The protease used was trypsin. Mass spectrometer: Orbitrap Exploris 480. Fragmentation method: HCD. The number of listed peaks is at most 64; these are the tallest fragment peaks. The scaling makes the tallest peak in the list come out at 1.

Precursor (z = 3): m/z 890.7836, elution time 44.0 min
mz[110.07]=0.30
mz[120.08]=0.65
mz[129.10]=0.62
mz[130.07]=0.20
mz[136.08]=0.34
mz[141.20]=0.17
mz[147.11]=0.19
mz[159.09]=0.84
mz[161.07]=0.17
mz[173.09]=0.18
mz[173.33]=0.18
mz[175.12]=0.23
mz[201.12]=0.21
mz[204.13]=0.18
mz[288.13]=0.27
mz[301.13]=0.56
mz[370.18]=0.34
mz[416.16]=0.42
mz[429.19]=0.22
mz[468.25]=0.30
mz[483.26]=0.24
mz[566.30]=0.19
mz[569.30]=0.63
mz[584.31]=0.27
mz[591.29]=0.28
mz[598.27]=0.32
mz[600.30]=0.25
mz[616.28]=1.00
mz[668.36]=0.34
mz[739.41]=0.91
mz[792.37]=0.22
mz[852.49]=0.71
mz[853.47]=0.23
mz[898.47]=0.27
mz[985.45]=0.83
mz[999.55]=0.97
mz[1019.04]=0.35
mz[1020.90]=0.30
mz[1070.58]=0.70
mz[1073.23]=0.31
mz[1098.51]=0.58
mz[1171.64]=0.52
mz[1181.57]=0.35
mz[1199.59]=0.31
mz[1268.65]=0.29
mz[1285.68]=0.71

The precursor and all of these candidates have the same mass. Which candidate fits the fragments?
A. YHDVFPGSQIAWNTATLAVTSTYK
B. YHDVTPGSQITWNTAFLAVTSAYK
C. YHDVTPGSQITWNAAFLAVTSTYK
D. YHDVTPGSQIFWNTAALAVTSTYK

B

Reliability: 99%
Annotated peaks: 110.07 [immonium H], 120.08 [immonium F], 129.10 [y(1)-H2O], 136.08 [immonium Y], 147.11 [y(1)], 159.09 [immonium W], 173.09 [internal-TA], 201.12 [internal-VT], 288.13 [internal-TW], 301.13 [b(2)], 370.18 [internal-PGSQ], 416.16 [b(3)], 429.19 [b(8) 2+], 468.25 [y(4)], 569.30 [y(5)], 591.29 [b(11)-H2O 2+], 598.27 [b(5)-H2O], 600.30 [b(11) 2+], 616.28 [b(5)], 668.36 [y(6)], 739.41 [y(7)], 792.37 [b(14)-NH3 2+], 852.49 [y(8)], 898.47 [y(16)-H2O 2+], 985.45 [b(9)], 999.55 [y(9)], 1019.04 [y(19)-H2O 2+], 1070.58 [y(10)], 1098.51 [b(10)], 1171.64 [y(11)], 1181.57 [b(11)-H2O], 1199.59 [b(11)], 1268.65 [y(12)-NH3], 1285.68 [y(12)]